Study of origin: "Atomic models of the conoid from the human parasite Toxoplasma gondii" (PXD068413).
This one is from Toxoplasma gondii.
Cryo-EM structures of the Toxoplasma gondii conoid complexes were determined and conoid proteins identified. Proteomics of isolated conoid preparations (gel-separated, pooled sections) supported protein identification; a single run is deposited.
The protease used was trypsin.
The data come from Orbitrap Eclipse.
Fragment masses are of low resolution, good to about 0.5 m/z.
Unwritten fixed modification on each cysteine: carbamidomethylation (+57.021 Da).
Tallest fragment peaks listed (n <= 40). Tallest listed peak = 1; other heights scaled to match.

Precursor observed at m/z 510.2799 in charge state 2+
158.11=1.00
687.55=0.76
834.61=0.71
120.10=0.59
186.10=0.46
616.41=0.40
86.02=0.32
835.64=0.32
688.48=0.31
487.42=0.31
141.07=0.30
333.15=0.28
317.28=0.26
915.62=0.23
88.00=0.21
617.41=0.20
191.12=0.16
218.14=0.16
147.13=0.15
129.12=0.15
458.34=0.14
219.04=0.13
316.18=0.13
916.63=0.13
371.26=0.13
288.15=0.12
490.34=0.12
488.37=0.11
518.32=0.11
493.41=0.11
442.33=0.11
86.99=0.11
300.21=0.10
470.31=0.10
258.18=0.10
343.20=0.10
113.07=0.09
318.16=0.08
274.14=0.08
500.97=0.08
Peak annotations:
m/z 147.13: y_1
m/z 218.14: y_2
m/z 317.28: y_3
m/z 487.42: y_5
m/z 616.41: y_6
m/z 687.55: y_7
m/z 834.61: y_8
m/z 186.10: b_2
m/z 333.15: b_3
m/z 129.12: y_1-H2O
m/z 300.21: y_3-NH3
m/z 470.31: y_5-NH3
m/z 316.18: b_3-NH3
m/z 158.11: a_2
m/z 86.02: immonium L/I
m/z 120.10: immonium F
m/z 488.37: y_5 13C
m/z 617.41: y_6 13C
m/z 688.48: y_7 13C
m/z 835.64: y_8 13C
Peptide call: NAFAEGIVAK (prob. 0.99)
Mods: none | Elemental formula: C46H74N12O14 | Explained intensity: 72% | Cleavages seen: 7 of 9 | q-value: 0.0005 | Source protein: Uncharacterized protein (TGRH88_049240, A0A7J6JVE0) | Location: 55-64 | Species: Toxoplasma gondii | Measured neutral mass: 1018.545 Da | Order not shown by the fragments: N1-A2, G6-I7